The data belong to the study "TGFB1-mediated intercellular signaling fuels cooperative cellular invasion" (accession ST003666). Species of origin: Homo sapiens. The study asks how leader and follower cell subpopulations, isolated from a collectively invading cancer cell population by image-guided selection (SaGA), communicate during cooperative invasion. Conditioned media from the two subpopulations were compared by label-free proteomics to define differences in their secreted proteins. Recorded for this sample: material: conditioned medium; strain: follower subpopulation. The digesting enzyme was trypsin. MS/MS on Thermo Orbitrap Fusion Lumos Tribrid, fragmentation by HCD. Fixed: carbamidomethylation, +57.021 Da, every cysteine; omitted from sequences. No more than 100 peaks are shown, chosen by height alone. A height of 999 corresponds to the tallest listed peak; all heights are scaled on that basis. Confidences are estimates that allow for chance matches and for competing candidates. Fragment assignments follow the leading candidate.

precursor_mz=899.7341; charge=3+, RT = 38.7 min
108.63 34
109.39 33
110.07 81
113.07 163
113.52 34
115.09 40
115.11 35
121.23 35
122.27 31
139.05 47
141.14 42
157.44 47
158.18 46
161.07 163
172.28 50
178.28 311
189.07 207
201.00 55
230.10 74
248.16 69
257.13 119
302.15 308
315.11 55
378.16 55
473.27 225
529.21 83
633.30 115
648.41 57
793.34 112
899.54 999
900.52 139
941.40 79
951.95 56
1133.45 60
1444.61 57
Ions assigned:
m/z 248.16: y2 +TK
m/z 473.27: y4 +PQ
m/z 633.30: y5 +C
m/z 793.34: y6 +C
m/z 189.07: b2 +GM
m/z 302.15: b3 +L
m/z 161.07: a2
m/z 315.11: int. PCG
m/z 110.07: H immonium
ID: GMLLPCGVDQFHGTEYVCCPQTK
Match confidence: probable, 90%
Other contenders: none
Mods: only the fixed ones | Monoisotopic mass: 2696.1855 Da | Precursor mass error: -1.9 ppm | Intensity explained: 32% | Cleavages seen: 6 of 22 | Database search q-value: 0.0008 | Species: Homo sapiens | Order taken from the database: G1-M2, L4-V17, P20-Q21, T22-K23